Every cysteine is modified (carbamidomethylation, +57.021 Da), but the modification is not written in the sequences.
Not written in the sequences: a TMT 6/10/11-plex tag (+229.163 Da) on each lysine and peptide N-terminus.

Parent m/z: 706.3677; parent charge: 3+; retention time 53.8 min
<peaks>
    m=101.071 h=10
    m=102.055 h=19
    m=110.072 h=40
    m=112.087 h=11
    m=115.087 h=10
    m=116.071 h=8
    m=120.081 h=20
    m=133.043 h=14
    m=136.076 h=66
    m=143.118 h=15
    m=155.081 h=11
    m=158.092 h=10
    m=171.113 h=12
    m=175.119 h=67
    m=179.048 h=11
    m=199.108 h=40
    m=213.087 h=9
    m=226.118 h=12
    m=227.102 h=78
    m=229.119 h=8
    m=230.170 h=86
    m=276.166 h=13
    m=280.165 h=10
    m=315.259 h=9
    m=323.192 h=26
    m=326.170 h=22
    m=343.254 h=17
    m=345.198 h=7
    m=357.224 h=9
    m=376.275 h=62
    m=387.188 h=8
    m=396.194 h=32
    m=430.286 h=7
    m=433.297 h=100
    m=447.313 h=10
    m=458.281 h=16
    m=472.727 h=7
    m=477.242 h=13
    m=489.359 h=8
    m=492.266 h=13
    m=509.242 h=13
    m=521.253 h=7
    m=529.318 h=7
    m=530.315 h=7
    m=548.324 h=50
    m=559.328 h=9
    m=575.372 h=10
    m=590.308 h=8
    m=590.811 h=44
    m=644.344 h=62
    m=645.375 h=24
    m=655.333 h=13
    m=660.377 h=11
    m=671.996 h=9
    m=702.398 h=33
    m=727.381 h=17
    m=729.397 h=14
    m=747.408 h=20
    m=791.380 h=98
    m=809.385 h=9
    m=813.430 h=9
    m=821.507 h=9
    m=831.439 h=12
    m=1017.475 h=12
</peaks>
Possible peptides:
#1 LDADM[+15.9949]PEVAVEGPN[+0.9840]GK, probability 99%
Modified residues: oxidation on M5 and deamidation on N14; Molecular formula: C85[13C]8H151N19[15N]2O32S; Calculated mass: 2116.0764 Da; Precursor mass error: +2.3 ppm; From protein: Neuroblast differentiation-associated protein AHNAK (AHNAK, Q09666); Taxon: Homo sapiens
Marked peaks:
102.055	immonium E
230.170	cleaved tag
315.259	a1
323.192	y4 2+
326.170	int(PEV)
343.254	b1
376.275	y1
430.286	a2
433.297	y2
458.281	b2
492.266	y8-H2O 2+
529.318	b3
530.315	y3-H2O
548.324	y3
644.344	b4
645.375	y4
702.398	y5
727.381	b5-CH4SO
791.380	b5
813.430	y6-H2O
831.439	y6
1017.475	b7

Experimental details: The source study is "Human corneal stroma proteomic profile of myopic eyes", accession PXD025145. Origin (species): Homo sapiens. Sample conditions: run type: fraction series; material: corneal stroma tissue (surgical lenticule); clinical group: myopia; tmt channels: low myopia (3 pools) and high myopia (3 pools); fraction: fraction 2. Protease for the digest: trypsin. Acquisition details: instrument Q Exactive, fragmentation HCD.